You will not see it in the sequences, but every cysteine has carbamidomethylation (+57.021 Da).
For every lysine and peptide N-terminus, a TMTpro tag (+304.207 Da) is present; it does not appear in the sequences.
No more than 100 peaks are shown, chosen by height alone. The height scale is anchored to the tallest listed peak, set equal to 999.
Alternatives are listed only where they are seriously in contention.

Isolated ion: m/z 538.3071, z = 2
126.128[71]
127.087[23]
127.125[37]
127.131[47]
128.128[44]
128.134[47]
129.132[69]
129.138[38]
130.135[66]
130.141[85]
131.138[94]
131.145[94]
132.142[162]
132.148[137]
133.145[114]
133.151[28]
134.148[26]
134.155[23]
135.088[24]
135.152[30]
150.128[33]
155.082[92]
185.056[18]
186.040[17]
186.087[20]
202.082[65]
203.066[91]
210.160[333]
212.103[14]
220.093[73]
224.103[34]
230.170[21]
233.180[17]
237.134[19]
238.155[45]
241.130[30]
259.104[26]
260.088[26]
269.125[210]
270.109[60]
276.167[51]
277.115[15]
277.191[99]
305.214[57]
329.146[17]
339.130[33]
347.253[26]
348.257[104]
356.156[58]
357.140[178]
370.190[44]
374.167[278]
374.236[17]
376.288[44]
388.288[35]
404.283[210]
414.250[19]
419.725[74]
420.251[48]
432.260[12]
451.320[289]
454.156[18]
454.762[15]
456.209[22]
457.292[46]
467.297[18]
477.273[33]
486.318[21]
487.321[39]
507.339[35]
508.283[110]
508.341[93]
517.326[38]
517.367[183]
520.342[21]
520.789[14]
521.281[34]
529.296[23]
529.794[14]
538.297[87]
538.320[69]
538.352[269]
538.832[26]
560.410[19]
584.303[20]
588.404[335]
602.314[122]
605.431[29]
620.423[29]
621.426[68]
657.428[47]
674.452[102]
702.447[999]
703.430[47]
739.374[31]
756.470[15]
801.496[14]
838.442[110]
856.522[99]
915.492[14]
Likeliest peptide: VLANPGNS
Estimated probability: 0.99
Other contenders: nothing close
Mods: only the fixed ones | Elemental formula: C40[13C]7H79N11[15N]2O15 | Monoisotopic mass: 1074.5994 Da | Share of listed intensity explained: 59% | Protein's organism: Mus musculus | Neutral mass: 1074.600 Da | Specificity: one end was not made by the enzyme
Fragment ions:
126.128: tag reporter
127.087: int PG-CO
127.125: tag reporter
127.131: tag reporter
128.128: tag reporter
128.134: tag reporter
129.132: tag reporter
129.138: tag reporter
130.135: tag reporter
130.141: tag reporter
131.138: tag reporter
131.145: tag reporter
132.142: tag reporter
132.148: tag reporter
133.145: tag reporter
133.151: tag reporter
134.148: tag reporter
134.155: tag reporter
135.152: tag reporter
155.082: int PG
186.087: int AN
202.082: y2-H2O
203.066: y2-NH3
212.103: int NP
220.093: y2
259.104: y3-H2O
260.088: y3-NH3
269.125: int NPG
277.115: y3
305.214: whole tag
356.156: y4-H2O
357.140: y4-NH3
374.167: y4
376.288: a1
404.283: b1
517.367: b2
529.296: parent-H2O++
529.794: parent-H2O++ isotope
560.410: a3
588.404: b3
674.452: a4
702.447: b4
856.522: b6

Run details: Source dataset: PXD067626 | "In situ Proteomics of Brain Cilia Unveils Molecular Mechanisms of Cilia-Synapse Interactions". Material from Mus musculus was analysed. The peptides result from digestion with trypsin. Fragmented by HCD.